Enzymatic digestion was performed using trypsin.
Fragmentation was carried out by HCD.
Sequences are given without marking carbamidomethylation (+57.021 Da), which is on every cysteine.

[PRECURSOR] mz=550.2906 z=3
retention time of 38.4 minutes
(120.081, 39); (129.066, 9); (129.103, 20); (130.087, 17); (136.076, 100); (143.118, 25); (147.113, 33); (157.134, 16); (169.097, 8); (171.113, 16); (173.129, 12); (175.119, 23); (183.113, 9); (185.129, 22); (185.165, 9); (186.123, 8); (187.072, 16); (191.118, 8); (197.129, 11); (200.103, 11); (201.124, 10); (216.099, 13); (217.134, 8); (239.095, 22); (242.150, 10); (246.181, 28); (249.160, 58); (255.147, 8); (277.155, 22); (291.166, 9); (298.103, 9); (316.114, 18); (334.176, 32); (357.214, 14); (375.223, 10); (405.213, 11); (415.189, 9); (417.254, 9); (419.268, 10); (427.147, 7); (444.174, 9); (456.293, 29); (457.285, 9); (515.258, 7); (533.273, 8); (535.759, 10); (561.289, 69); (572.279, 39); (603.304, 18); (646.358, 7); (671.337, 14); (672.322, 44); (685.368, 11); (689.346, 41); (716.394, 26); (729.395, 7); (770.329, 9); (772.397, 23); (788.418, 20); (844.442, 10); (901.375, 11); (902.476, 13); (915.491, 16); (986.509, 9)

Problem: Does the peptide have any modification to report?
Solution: No, nothing to report.

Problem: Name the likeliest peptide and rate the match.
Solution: LYGIAGATNVQGEEVK - 99%

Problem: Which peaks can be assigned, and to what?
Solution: imm. Y at 136.076 | y5 at 561.289 | a2 at 249.160 | y6-NH3 at 672.322 | y6 at 689.346 | y1 at 147.113 | b3 at 334.176 | y2 at 246.181 | int GI-CO at 143.118 | b2 at 277.155 | int IA at 185.129 | y1-H2O at 129.103 | y7 at 788.418 | int GEE at 316.114 | y1-NH3 at 130.087 | int GI at 171.113 | int GE at 187.072 | int IA-CO at 157.134 | y6-H2O at 671.337 | y3-H2O at 357.214 | int TN at 216.099 | int AGA at 200.103 | int YGIA at 405.213 | int GIA at 242.150 | y3 at 375.223 | int AG at 129.066 | int GEE-H2O at 298.103 | int QGEE at 444.174 | b8-H2O at 729.395 | b7 at 646.358

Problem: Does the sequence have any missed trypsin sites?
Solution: The peptide contains none.